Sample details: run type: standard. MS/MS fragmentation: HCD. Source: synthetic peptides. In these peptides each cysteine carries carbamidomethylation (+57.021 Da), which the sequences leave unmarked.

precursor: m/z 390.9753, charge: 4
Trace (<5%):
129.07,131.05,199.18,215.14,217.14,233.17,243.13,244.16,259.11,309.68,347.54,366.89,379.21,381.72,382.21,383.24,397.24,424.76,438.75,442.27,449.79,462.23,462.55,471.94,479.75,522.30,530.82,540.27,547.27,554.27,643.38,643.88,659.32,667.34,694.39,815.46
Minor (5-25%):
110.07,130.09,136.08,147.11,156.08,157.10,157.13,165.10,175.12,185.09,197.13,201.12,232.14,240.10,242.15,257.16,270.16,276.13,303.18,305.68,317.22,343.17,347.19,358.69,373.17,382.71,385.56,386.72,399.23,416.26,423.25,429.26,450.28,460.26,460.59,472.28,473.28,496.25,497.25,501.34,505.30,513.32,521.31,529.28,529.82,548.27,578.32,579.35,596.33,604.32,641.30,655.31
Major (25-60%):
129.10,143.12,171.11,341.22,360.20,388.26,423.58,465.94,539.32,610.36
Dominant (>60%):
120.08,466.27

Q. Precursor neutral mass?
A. 1559.872 Da, which is the difference m/z − 1.00728 multiplied by 4.

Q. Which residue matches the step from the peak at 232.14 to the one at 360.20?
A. The spacing of 128.06 matches glutamine (Q), whose residue mass is 128.06.

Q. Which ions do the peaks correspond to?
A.
175.12	y_1
232.14	y_2
360.20	y_3
473.28	y_4
604.32	y_5
529.82	y_9²⁺
579.35	y_10²⁺
643.38	y_11²⁺
429.26	y_11³⁺
471.94	y_12³⁺
276.13	b_2
343.17	y_3-NH3
521.31	y_9-NH3²⁺
259.11	b_2-NH3
386.72	prec-NH3⁴⁺
120.08	imm(F)
643.88	y_11²⁺ isotope

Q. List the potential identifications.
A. FQQVARKVMIQGR (99%)

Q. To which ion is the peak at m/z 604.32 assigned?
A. At m/z 604.32: y_5, corresponding to the last 5 residues (MIQGR), charge 1+.